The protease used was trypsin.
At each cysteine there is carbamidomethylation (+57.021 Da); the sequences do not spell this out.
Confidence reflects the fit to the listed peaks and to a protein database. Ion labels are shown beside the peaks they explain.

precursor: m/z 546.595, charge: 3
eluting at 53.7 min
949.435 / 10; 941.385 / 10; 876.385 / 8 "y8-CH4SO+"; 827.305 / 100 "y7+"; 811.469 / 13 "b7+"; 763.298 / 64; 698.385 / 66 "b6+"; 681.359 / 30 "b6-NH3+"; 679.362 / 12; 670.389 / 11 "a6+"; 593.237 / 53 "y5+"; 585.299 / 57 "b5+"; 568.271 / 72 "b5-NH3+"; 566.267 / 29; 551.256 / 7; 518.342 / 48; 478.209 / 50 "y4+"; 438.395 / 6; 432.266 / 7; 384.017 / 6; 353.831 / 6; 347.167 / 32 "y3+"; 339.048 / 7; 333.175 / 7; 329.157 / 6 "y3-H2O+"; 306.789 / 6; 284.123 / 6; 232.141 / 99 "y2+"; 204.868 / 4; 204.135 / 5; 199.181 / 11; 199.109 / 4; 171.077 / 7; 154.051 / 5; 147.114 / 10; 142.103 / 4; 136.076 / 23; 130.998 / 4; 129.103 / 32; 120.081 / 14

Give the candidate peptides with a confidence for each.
{"KVENNLISM(ox)DMN(deam)GR": "high, 99%"}

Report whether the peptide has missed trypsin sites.
Cleavage was missed after K1, for a total of 1.

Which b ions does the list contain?
b5, b6 and b7.

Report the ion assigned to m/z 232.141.
For m/z 232.141, the assignment is y2+: the last 2 residues (GR), charge 1+.